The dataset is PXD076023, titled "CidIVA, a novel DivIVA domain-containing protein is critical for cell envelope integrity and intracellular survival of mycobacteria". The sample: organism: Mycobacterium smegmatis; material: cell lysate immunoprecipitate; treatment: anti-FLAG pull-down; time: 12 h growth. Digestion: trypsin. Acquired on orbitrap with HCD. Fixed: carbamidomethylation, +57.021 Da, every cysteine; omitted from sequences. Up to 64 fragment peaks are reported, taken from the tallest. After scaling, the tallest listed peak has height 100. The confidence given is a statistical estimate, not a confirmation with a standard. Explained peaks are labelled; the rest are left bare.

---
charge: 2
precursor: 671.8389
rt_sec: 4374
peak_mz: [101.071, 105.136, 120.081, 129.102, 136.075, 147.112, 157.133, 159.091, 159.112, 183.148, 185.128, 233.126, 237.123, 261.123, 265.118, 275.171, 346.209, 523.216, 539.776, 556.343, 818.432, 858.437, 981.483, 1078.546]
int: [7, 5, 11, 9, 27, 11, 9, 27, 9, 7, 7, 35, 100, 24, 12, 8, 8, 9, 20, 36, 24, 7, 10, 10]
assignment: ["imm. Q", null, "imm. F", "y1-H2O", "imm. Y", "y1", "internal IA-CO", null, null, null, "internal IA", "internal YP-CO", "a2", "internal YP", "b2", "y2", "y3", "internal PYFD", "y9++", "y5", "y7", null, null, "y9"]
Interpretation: TYPYFDPIAQK
Estimated confidence: 99%
Calculated monoisotopic mass: 1341.6605 Da; Precursor error: +2.0 ppm; Share of listed intensity explained: 85%; Bond coverage: 6 of 10